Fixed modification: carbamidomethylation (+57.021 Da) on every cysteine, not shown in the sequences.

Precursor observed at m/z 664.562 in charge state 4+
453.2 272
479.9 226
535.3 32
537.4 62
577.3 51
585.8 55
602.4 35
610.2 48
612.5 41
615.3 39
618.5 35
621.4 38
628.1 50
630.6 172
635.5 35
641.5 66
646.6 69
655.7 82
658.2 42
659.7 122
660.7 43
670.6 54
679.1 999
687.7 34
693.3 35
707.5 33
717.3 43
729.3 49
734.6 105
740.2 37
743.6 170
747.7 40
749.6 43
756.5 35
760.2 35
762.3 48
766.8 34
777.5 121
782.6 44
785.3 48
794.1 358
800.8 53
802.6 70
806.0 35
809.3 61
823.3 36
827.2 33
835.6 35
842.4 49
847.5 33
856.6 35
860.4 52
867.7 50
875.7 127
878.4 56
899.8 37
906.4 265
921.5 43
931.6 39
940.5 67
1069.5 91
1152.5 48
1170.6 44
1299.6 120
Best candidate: MVRDFQEYTEPGEDFPASPQRR [fairly high]
Modified residues: none
Calculated monoisotopic mass: 2654.2183 Da
Matched intensity: 56%
Backbone bonds with an ion: 7 of 21
Species: Pogona vitticeps
Precursor neutral mass: 2654.219 Da
Annotated peaks:
453.2 272 y12+++
479.9 226 y8++
535.3 32 ?
537.4 62 ?
577.3 51 ?
585.8 55 ?
602.4 35 ?
610.2 48 ?
612.5 41 ?
615.3 39 ?
618.5 35 ?
621.4 38 ?
628.1 50 ?
630.6 172 y11++
635.5 35 ?
641.5 66 ?
646.6 69 ?
655.7 82 ?
658.2 42 ?
659.7 122 ?
660.7 43 ?
670.6 54 ?
679.1 999 y12++
687.7 34 ?
693.3 35 ?
707.5 33 ?
717.3 43 ?
729.3 49 ?
734.6 105 y13-H2O++
740.2 37 ?
743.6 170 y13++
747.7 40 ?
749.6 43 ?
756.5 35 ?
760.2 35 ?
762.3 48 ?
766.8 34 ?
777.5 121 b6
782.6 44 ?
785.3 48 ?
794.1 358 y14++
800.8 53 ?
802.6 70 ?
806.0 35 ?
809.3 61 ?
823.3 36 ?
827.2 33 ?
835.6 35 ?
842.4 49 ?
847.5 33 ?
856.6 35 ?
860.4 52 ?
867.7 50 ?
875.7 127 y15++
878.4 56 ?
899.8 37 ?
906.4 265 b7
921.5 43 ?
931.6 39 ?
940.5 67 ?
1069.5 91 b8
1152.5 48 ?
1170.6 44 b9
1299.6 120 b10

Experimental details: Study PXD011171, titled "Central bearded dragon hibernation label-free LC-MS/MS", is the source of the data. The sample is from Pogona vitticeps. Digestion of the proteins employed trypsin. For these measurements the instrument was Orbitrap Fusion Lumos. Fragments were measured at unit resolution, so match them within 0.5 m/z.